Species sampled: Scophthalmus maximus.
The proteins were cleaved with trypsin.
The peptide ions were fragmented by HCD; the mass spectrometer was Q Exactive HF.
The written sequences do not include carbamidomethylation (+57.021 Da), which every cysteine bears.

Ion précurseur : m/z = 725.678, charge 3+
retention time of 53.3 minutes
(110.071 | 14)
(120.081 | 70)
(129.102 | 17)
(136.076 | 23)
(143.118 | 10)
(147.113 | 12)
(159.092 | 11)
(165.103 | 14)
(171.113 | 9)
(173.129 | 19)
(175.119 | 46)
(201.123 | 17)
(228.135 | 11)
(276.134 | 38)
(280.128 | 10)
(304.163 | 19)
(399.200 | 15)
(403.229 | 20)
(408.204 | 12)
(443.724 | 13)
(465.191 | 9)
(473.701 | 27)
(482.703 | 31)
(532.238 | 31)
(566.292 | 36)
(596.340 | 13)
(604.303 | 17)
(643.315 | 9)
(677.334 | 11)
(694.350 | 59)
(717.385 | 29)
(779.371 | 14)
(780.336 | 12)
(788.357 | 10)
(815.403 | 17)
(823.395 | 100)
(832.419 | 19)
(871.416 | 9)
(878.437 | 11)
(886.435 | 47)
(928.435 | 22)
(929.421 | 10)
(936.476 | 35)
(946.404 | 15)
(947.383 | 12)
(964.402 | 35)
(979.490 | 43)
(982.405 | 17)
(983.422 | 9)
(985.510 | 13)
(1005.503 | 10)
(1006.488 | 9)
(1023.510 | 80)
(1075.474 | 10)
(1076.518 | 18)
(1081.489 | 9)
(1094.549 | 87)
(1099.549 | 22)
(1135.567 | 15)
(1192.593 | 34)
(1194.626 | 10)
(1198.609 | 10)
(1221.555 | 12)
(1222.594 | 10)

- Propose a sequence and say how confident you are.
  FQTSNSDTTVASLEQYVER - very strong, 99%

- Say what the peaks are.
  120.081 = imm F, 136.076 = imm Y, 143.118 = int(VA-28), 171.113 = int(VA), 173.129 = int(TV-28), 175.119 = y1, 201.123 = int(TV), 276.134 = b2, 304.163 = y2, 403.229 = y3, 566.292 = y4, 694.350 = y5, 823.395 = y6, 936.476 = y7, 964.402 = b9-18, 982.405 = b9, 1005.503 = y8-18, 1006.488 = y8-17, 1023.510 = y8, 1081.489 = b10, 1094.549 = y9